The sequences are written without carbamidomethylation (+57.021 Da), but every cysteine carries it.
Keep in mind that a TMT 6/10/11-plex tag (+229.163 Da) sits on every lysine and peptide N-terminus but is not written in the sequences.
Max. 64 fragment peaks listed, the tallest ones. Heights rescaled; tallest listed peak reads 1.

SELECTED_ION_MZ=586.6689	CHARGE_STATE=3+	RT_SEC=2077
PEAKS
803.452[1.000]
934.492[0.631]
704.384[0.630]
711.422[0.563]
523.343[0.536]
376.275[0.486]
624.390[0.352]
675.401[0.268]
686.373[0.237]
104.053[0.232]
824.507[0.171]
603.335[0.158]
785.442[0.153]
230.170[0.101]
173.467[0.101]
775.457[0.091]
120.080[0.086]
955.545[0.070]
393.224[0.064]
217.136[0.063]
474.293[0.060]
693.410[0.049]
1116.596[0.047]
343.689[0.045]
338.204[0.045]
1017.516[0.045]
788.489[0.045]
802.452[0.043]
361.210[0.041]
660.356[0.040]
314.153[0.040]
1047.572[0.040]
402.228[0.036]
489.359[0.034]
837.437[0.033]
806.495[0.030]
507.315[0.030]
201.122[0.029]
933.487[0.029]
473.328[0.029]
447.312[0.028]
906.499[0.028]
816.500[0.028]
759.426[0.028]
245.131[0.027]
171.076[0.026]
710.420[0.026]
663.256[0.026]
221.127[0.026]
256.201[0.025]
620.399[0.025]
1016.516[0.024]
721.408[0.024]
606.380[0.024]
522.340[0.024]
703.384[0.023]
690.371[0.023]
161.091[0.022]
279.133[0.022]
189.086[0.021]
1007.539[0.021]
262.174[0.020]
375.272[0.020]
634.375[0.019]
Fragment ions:
376.275: y1
523.343: y2
262.174: y2++
624.390: y3
711.422: y4
824.507: y5
955.545: y6
361.210: b1
474.293: b2
603.335: b3
704.384: b4
803.452: b5
934.492: b6
1047.572: b7
606.380: y3-H2O
693.410: y4-H2O
806.495: y5-H2O
686.373: b4-H2O
785.442: b5-H2O
1116.596: b8-H2O
775.457: a5
906.499: a6
161.091: internal ST-CO
171.076: internal ST-H2O
189.086: internal ST
201.122: internal TV
217.136: internal ML-CO
245.131: internal ML
104.053: Imm-M
120.080: Imm-F
230.170: whole tag
Sequence: MIETVMLSTFK
Match probability: 0.99
Calculated monoisotopic mass: 1756.9873 Da
Precursor mass error: -1.4 ppm
Intensity explained: 82%
Backbone bonds with an ion: 10 of 10
Protein match: GrpE protein homolog (CTHT_0016060, G0S257)
Measured neutral mass: 1756.985 Da
Order taken from the database: none

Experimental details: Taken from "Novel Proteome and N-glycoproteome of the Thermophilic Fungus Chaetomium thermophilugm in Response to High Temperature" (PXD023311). Source species: Thermochaetoides thermophila. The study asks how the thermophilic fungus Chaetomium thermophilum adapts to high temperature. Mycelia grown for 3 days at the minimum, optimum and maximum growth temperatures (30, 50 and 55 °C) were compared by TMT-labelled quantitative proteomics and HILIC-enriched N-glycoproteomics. Experimental condition: strain: CGMCC 3.17990; material: mycelium; medium: CCM medium; time: 3 days growth; temperature: 30, 50 and 55 °C mixed in one TMT set; fraction: 4. Peptides were generated by digestion with trypsin. The spectra come from Q Exactive Plus, and fragmentation was by HCD.